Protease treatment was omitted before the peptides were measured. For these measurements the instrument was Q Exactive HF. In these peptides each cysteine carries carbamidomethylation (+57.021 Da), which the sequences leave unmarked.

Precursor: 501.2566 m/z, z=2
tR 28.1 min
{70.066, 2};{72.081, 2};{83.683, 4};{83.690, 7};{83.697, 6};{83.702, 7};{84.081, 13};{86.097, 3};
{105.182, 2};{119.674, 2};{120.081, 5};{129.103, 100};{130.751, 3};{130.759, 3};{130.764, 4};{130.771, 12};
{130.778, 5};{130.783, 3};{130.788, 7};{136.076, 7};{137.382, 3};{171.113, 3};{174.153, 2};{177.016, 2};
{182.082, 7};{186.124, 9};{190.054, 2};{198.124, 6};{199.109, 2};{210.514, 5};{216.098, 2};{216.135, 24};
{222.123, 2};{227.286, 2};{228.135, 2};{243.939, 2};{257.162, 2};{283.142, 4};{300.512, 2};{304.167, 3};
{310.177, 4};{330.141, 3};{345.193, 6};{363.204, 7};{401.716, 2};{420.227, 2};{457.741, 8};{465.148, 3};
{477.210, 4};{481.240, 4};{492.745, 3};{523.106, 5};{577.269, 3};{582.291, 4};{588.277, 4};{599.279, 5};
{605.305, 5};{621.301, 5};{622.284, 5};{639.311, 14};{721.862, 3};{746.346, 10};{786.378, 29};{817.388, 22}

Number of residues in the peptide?
It has 9 residues.

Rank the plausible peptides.
SKFGTGNKY (99%)

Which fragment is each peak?
imm. K-NH3 at 84.081, imm. F at 120.081, imm. Y at 136.076, y(1) at 182.082, b(2)-H2O at 198.124, b(2)-NH3 at 199.109, int(GTG) at 216.098, b(2) at 216.135, y(2) at 310.177, int(GTGN) at 330.141, b(3)-H2O at 345.193, b(3) at 363.204, b(8)-H2O++ at 401.716, b(4) at 420.227, y(8)++ at 457.741, y(4) at 481.240, prec-NH3++ at 492.745, y(5) at 582.291, y(6)-H2O at 621.301, y(6)-NH3 at 622.284, y(6) at 639.311, y(7) at 786.378
Probable co-eluting peptide: GKAFSRSSY (2+), giving b(2) at 186.124, b(3) at 257.162, y(5) at 599.279, y(6) at 746.346, y(7) at 817.388